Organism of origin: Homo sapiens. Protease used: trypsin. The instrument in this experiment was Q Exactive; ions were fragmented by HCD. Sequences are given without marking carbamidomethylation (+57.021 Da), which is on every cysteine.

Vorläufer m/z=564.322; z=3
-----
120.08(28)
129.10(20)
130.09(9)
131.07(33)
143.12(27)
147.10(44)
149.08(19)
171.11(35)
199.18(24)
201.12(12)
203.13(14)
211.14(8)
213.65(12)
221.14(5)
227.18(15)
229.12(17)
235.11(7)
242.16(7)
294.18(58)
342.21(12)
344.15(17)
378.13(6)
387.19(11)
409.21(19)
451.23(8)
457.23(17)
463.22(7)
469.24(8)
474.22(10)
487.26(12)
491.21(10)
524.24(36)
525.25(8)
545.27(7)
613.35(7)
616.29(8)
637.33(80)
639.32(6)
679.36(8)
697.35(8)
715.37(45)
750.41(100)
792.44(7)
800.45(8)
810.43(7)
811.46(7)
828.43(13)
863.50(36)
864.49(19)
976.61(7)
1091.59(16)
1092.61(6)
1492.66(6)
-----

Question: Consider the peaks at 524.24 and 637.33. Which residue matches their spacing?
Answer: Subtraction gives 113.09, which matches the residue mass of leucine or isoleucine (L/I) (113.08).

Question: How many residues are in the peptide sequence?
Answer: Peptide length = 16 residues.

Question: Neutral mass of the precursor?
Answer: A neutral mass of 1689.944 Da follows from (m/z − 1.00728) × 3.

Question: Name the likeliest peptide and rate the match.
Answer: VAASTGIDLLLLDDFK (99%)

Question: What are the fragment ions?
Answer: 294.18 (y2), 409.21 (y3), 524.24 (y4), 637.33 (y5), 750.41 (y6), 863.50 (y7), 1091.59 (y9), 171.11 (b2), 242.16 (b3), 487.26 (b6), 715.37 (b8), 828.43 (b9), 129.10 (y1-H2O), 130.09 (y1-NH3), 469.24 (b6-H2O), 697.35 (b8-H2O), 810.43 (b9-H2O), 143.12 (a2), 800.45 (a9), 199.18 (internal LL-CO), 201.12 (internal ID-CO), 227.18 (internal LL), 229.12 (internal ID), 342.21 (internal IDL), 387.19 (internal TGID), 457.23 (internal LLDD), 120.08 (imm(F))